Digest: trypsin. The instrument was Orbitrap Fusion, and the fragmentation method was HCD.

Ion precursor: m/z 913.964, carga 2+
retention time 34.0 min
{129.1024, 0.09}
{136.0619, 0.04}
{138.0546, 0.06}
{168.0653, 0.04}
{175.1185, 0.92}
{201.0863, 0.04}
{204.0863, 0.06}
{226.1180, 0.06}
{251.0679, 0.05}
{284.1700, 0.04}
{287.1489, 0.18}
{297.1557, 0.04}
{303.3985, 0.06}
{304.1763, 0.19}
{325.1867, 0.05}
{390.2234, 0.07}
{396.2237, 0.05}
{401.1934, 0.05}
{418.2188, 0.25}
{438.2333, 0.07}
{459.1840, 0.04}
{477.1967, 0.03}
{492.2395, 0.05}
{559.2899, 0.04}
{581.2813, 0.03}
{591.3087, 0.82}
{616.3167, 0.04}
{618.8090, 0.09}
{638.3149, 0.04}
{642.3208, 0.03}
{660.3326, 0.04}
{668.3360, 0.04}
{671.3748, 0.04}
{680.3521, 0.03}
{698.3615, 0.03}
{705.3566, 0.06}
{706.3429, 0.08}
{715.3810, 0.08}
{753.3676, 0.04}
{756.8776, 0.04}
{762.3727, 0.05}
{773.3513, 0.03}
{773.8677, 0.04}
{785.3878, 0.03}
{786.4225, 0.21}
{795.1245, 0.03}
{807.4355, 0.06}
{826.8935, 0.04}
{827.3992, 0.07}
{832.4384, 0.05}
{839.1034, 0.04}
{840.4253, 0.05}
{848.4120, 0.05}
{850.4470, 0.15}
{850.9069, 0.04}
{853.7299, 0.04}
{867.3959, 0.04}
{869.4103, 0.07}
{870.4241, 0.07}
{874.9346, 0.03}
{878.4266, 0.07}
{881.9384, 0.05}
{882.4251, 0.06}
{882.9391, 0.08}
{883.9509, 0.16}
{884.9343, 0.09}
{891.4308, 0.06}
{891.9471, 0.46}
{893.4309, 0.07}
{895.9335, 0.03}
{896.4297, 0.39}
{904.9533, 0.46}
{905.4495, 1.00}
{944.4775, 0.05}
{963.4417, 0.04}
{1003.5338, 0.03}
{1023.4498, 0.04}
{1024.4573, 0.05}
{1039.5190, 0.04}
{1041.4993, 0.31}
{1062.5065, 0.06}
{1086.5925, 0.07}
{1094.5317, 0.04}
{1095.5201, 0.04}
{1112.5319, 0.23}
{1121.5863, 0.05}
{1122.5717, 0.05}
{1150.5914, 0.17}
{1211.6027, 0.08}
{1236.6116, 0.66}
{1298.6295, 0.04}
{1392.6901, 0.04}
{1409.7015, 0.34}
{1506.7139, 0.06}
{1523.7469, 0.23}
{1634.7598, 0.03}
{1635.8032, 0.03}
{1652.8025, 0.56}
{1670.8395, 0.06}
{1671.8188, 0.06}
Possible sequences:
* FRNPTVAPTHDVTTDR: high, 99%
Formula: C78H123N25O26 | Cleavages seen: 10 of 15 | Neutral mass: 1825.913 Da
Ion assignments:
mz,ion
175.1185,y1
492.2395,y4
591.3087,y5
706.3429,y6
1041.4993,y9
1112.5319,y10
1211.6027,y11
1409.7015,y13
705.3566,y13²⁺
1523.7469,y14
762.3727,y14²⁺
840.4253,y15²⁺
304.1763,b2
418.2188,b3
616.3167,b5
715.3810,b6
786.4225,b7
1121.5863,b10
1236.6116,b11
618.8090,b11²⁺
668.3360,b12²⁺
1652.8025,b15
826.8935,b15²⁺
1024.4573,y9-NH3
1094.5317,y10-H2O
1095.5201,y10-NH3
1392.6901,y13-NH3
1506.7139,y14-NH3
753.3676,y14-H2O²⁺
287.1489,b2-NH3
401.1934,b3-NH3
698.3615,b6-NH3
390.2234,a3
904.9533,precursor-H2O²⁺
905.4495,precursor-NH3²⁺